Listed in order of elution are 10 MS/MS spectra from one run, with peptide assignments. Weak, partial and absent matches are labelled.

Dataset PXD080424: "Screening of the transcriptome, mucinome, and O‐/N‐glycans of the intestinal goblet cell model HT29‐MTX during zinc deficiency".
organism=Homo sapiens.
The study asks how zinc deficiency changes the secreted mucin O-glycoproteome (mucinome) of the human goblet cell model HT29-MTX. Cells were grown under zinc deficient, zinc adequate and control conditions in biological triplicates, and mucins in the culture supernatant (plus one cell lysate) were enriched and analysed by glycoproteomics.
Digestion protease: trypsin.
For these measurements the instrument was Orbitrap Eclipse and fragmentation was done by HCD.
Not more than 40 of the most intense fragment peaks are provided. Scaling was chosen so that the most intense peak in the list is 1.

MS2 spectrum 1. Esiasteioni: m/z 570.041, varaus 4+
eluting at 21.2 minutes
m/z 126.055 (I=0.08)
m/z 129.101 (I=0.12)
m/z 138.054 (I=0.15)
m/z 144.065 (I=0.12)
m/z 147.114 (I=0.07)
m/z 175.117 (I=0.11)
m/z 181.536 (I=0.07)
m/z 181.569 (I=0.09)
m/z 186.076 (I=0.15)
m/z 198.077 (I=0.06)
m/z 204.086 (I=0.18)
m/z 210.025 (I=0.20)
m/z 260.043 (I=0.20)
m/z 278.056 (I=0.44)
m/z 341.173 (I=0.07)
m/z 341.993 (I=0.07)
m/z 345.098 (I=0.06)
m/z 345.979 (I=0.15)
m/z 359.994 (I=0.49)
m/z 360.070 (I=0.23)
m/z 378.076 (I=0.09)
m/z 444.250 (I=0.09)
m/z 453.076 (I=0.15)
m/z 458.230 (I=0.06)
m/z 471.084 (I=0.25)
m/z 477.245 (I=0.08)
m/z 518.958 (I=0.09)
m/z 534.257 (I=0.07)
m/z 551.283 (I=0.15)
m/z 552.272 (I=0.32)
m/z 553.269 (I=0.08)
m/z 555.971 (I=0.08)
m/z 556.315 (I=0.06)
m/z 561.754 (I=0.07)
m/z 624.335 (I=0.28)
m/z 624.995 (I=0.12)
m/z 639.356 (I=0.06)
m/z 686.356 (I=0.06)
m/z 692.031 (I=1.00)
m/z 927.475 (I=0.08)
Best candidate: not identified

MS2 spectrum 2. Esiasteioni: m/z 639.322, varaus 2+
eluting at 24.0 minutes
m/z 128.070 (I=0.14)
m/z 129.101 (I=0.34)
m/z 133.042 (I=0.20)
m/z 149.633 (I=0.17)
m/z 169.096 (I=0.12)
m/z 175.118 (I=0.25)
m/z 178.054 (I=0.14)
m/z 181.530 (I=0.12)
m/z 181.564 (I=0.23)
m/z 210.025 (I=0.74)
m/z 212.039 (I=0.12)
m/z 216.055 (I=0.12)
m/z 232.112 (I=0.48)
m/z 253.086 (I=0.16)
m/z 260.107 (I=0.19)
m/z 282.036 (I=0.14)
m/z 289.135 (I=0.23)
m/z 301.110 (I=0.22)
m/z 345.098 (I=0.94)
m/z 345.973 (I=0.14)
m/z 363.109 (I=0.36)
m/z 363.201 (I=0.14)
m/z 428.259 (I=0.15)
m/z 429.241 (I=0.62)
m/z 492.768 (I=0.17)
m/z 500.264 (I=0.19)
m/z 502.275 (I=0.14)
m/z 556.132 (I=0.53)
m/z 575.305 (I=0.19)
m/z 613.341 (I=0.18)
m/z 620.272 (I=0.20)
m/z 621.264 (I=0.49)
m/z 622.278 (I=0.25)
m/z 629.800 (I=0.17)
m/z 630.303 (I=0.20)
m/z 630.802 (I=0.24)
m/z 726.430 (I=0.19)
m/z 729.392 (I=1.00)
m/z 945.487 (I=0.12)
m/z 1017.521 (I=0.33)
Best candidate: unknown

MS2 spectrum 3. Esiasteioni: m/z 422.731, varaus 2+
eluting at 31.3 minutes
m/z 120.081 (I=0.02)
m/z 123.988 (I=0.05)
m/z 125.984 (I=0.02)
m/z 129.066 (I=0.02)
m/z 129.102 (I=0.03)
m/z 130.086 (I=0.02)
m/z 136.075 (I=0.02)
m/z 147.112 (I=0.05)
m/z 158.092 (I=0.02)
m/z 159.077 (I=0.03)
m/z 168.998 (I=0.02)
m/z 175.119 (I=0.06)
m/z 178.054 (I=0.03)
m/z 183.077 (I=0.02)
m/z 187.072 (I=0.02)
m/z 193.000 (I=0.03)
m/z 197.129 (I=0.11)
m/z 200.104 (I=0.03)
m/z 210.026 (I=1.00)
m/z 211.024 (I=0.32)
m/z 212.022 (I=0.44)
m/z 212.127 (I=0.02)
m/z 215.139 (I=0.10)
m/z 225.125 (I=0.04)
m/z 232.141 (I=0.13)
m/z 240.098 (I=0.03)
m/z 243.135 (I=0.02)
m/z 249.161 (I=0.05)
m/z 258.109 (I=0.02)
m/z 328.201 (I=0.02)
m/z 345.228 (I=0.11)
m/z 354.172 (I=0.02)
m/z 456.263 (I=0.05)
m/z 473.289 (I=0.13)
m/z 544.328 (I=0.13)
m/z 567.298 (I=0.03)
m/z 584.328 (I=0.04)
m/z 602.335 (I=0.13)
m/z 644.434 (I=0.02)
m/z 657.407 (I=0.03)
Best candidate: ELEQLGR (confidence 90%)
Chemical formula: C35H61N11O13 | Backbone bonds with an ion: 5 of 6 | Stretches of unproven order: E1-L2
Labelled peaks: 158.092 [y1-NH3] | 175.119 [y1] | 215.139 [a2] | 225.125 [b2-H2O] | 232.141 [y2] | 243.135 [b2] | 328.201 [y3-NH3] | 345.228 [y3] | 354.172 [b3-H2O] | 456.263 [y4-NH3] | 473.289 [y4] | 584.328 [y5-H2O] | 602.335 [y5]

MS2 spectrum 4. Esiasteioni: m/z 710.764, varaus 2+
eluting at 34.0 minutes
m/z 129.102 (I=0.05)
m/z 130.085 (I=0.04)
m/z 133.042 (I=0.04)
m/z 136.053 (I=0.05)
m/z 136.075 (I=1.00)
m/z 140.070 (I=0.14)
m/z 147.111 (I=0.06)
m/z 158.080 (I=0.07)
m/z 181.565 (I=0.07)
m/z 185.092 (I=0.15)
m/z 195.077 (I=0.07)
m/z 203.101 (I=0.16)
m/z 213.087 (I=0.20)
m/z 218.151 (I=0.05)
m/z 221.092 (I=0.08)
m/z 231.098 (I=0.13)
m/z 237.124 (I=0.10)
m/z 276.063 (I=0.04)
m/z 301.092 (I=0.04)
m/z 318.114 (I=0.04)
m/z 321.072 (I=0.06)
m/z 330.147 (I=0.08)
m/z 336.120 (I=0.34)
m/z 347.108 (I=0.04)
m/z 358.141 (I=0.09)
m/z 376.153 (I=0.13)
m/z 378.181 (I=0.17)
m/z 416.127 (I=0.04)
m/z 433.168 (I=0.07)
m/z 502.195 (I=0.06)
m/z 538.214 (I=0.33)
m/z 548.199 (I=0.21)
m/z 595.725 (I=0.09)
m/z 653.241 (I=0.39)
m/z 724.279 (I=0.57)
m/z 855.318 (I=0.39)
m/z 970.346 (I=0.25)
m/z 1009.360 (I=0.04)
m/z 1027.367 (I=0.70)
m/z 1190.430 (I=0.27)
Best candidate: not identified

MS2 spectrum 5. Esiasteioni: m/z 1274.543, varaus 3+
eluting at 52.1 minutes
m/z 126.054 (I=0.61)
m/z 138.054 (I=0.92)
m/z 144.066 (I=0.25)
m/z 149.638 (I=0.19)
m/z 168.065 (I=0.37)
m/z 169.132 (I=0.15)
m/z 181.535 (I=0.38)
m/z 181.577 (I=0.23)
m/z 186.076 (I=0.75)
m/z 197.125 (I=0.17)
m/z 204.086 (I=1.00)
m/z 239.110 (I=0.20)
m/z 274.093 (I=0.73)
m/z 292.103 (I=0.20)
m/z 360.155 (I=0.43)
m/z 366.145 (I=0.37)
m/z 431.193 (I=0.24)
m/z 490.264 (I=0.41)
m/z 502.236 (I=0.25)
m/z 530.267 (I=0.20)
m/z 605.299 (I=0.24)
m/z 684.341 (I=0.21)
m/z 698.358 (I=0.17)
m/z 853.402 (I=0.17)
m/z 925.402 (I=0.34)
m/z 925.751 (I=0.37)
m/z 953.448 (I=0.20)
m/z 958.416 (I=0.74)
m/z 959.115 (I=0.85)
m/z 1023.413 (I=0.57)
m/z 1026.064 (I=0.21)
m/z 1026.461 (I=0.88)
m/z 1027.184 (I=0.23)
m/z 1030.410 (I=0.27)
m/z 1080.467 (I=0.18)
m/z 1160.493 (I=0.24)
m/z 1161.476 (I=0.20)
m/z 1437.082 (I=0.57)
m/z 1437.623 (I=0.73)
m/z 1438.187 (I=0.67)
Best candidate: no confident match

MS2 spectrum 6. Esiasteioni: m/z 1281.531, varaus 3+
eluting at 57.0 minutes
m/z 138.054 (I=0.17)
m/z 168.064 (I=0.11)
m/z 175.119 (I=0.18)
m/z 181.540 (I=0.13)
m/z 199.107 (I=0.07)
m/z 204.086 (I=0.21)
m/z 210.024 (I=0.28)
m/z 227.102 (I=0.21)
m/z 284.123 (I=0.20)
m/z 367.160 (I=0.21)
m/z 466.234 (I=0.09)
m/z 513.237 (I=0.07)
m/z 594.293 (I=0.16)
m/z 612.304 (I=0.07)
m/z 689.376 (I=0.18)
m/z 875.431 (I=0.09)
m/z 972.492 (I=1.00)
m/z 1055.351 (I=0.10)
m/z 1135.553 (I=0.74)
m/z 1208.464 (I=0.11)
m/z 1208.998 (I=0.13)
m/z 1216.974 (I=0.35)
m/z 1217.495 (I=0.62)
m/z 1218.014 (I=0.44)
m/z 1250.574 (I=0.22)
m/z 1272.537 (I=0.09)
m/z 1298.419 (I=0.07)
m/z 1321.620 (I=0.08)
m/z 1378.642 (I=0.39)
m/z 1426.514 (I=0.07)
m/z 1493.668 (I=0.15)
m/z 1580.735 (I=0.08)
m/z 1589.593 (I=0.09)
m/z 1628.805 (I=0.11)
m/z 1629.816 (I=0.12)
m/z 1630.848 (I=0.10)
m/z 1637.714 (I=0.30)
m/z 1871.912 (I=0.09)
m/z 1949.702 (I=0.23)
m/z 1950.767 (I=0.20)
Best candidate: unidentified

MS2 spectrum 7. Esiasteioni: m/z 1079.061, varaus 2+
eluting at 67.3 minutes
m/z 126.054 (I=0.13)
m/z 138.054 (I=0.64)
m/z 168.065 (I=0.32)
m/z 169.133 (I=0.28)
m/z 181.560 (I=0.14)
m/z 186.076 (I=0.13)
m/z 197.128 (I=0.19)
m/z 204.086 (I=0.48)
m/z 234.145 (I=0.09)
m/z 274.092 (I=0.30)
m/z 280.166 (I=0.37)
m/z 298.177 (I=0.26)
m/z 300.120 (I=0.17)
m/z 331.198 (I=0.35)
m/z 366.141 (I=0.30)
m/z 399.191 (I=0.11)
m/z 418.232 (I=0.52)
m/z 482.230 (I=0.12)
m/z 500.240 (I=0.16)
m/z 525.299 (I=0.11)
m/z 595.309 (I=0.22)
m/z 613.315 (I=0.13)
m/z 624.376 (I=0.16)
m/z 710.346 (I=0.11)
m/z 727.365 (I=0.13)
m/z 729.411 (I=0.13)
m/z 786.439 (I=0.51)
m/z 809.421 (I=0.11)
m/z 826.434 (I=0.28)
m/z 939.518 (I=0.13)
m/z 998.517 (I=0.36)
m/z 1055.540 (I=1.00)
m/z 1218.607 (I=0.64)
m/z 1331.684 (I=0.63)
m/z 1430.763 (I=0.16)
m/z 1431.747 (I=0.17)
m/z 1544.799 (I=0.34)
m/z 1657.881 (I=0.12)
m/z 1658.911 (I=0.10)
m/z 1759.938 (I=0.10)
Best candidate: unknown

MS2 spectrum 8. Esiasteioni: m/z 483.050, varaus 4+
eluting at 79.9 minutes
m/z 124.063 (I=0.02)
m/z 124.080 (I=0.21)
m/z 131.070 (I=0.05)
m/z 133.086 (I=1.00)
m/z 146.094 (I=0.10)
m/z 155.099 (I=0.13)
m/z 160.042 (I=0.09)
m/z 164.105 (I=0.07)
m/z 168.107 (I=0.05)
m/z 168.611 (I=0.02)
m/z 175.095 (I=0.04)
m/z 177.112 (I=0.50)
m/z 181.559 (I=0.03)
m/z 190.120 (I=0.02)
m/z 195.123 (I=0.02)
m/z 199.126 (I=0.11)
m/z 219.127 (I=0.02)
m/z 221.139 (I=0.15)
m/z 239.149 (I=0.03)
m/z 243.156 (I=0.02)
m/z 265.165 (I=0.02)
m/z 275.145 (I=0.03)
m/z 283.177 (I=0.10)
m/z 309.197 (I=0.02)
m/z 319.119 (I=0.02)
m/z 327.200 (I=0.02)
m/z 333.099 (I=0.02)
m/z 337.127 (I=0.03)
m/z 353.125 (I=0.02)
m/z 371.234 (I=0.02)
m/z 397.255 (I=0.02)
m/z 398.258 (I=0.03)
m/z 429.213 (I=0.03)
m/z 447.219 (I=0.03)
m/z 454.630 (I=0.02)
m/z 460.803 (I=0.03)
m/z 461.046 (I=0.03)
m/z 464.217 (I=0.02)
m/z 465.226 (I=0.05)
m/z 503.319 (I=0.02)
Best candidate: no confident match

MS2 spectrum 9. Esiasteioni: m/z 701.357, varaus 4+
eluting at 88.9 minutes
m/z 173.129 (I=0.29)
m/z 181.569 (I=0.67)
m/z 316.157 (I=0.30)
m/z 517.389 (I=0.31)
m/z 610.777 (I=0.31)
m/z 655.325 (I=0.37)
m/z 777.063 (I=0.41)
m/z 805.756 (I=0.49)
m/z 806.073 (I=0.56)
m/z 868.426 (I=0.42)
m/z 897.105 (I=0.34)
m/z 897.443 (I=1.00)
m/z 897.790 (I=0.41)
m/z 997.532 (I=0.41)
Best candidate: unidentified

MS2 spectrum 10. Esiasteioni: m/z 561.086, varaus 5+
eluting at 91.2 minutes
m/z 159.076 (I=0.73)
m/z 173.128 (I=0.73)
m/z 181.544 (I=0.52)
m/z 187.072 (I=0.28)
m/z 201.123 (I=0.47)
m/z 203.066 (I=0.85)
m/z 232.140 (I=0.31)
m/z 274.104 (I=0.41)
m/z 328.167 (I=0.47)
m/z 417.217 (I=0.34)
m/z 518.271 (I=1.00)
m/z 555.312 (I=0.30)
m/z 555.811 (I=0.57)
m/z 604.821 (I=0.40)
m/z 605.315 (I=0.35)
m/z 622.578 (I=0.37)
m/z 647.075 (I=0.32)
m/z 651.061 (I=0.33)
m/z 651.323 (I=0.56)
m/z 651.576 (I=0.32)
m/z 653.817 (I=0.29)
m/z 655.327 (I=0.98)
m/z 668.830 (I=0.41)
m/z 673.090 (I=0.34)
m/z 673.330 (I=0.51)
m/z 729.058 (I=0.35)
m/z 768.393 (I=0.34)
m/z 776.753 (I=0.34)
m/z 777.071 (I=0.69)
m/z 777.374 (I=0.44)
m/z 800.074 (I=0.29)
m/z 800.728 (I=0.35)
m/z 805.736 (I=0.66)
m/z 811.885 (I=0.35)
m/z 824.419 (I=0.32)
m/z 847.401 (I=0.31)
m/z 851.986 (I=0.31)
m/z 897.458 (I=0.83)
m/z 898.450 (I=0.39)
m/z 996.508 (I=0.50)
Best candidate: no peptide assigned